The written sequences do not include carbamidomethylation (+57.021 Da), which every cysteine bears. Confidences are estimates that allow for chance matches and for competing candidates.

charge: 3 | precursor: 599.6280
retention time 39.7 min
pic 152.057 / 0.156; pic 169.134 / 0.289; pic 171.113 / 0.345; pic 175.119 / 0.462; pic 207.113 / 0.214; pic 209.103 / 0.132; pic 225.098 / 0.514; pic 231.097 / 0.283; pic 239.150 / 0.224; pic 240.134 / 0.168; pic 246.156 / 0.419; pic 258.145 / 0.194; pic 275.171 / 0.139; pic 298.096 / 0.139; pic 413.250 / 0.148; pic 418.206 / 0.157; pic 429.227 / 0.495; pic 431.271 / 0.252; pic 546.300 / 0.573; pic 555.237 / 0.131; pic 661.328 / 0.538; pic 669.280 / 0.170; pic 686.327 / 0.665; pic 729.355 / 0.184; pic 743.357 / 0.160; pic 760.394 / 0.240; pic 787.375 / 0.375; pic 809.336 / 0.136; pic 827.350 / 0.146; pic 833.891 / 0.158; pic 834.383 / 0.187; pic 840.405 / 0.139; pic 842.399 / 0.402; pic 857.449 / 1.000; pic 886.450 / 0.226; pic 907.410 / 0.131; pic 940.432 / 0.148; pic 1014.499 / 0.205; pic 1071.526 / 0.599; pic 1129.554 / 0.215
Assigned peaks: b2 171.11; b3-18 240.13; b3 258.15; y2 275.17; internal CH 298.10; y7^2+ 429.23; y3 431.27; y4 546.30; y5 661.33; y6 760.39; y15-17^2+ 833.89; y15^2+ 842.40; y7 857.45; b9 940.43; y10 1129.55
Proposed peptides:
  IGSLCHNGTPVDDRQK	0.99
Molecular formula: C73H121N25O26S
Error: -0.8 ppm
Bond coverage: 10 of 15
From protein: 2`,3`-cyclic-nucleotide 2`-phosphodiesterase, putative (SPO3542, Q5LMM1)
Position in protein: 505-520
Protein's organism: Ruegeria pomeroyi
Neutral mass: 1795.862 Da

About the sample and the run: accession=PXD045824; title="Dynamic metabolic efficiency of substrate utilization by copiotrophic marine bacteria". The study's record names Alteromonas macleodii and Ruegeria pomeroyi DSS-3. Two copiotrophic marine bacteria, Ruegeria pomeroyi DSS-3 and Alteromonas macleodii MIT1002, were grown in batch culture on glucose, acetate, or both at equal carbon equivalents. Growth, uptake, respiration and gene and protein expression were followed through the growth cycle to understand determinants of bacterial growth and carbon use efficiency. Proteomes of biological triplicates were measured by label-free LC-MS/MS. Sample details: strain: DSS-3; material: cells; medium: glucose + acetate. Proteins were cut into peptides with trypsin. Instrument used: Orbitrap Fusion.